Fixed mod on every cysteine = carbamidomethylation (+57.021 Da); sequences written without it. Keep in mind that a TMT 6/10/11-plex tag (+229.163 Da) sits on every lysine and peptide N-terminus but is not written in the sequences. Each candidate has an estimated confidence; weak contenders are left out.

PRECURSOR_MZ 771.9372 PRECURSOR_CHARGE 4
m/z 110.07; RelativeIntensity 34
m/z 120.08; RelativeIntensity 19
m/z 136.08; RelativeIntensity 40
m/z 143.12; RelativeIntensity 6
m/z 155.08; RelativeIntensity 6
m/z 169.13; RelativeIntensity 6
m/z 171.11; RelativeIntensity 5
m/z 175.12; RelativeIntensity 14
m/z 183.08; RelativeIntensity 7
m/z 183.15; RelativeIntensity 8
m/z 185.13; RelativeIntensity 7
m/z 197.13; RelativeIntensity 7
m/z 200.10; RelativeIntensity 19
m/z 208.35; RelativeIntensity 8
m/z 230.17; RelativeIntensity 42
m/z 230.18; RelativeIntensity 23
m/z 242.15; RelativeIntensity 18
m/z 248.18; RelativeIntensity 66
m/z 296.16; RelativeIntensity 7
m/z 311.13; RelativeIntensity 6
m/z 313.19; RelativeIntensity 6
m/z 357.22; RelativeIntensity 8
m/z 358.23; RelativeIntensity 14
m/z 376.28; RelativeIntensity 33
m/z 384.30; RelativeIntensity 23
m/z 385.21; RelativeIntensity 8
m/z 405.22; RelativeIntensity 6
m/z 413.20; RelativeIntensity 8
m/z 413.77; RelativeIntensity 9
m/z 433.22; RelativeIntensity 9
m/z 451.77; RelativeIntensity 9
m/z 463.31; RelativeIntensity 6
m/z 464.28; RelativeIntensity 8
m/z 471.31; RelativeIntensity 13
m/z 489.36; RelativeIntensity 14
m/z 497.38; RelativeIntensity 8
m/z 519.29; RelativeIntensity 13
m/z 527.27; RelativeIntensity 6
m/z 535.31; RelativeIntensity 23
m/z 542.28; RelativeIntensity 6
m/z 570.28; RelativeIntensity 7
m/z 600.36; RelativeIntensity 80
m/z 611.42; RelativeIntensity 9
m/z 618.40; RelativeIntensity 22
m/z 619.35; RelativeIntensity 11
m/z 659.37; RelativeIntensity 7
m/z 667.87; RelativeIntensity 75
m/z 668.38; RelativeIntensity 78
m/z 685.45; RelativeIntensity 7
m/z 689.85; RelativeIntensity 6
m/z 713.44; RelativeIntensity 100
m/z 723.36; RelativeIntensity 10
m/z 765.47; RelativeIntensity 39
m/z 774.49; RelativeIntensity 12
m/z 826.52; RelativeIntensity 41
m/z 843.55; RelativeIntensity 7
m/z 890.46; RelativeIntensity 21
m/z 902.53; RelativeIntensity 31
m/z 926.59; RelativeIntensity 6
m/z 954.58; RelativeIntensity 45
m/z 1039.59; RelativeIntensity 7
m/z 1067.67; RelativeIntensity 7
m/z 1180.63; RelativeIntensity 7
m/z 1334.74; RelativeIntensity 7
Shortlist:
1) QLEILQLAQAQGLDPPTHHFELK, high, 99%
Chemical formula: C135[13C]8H228N34[15N]2O39
Mass error: +0.8 ppm
Bond coverage: 15 of 22
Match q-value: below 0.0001
Source protein: Coiled-coil and C2 domain-containing protein 1B (CC2D1B, Q5T0F9)
Position in protein: 663-685
Taxon: Homo sapiens
Order not fixed by the main ion series: A8-D14, P16-T17
Peaks accounted for:
b4	713.44
b3	600.36
y9 2+ 13C	668.38
y9 2+	667.87
b6	954.58
tag ion	230.17
b5	826.52
y4	765.47
Imm-H	110.07
y1	376.28
y5	902.53
y3	618.40
internal-AQ	200.10
Imm-F	120.08
internal-LQ	242.15
b1	358.23
y2	489.36
b2	471.31
y8 2+	619.35
internal-PPTH	433.22
y5 2+	451.77
b7	1067.67
y9	1334.74
a4	685.45
internal-PPTHH	570.28
internal-LA	185.13
y6	1039.59
internal-PPT	296.16
internal-QLA	313.19
internal-GL-CO	143.12
a6	926.59
internal-GL	171.11

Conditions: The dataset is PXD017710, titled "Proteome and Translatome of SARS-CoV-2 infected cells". Sample organism: Homo sapiens. Sample details: run type: fraction series; material: cells; fraction: 6. The peptides result from digestion with trypsin. The fragmentation method was HCD, and the measurements were made on Q Exactive HF.